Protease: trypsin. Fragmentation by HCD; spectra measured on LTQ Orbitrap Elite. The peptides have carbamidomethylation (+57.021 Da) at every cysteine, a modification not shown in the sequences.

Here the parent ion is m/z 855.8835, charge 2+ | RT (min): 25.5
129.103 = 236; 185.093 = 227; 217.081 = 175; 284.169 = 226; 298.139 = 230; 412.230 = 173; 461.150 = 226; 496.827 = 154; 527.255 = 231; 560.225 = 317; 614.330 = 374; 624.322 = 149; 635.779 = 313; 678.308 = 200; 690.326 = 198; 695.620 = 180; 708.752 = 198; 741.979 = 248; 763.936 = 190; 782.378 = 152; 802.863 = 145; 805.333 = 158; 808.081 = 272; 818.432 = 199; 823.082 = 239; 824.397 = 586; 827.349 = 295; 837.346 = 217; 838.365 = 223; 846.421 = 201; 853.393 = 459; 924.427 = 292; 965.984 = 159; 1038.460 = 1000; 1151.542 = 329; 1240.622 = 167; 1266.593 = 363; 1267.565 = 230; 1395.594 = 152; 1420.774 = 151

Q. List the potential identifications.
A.
#1 VSEEDINAYYDQHK (0.99)

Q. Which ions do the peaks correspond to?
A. y1-H2O at 129.103, y2 at 284.169, b3-H2O at 298.139, y3 at 412.230, internal-SEED at 461.150, y4 at 527.255, b5 at 560.225, y5 at 690.326, y6 at 853.393, y7 at 924.427, y8 at 1038.460, y9 at 1151.542, y10 at 1266.593, y11 at 1395.594

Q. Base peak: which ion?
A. m/z 1038.460 = y8; the last 8 residues (NAYYDQHK), charge 1+.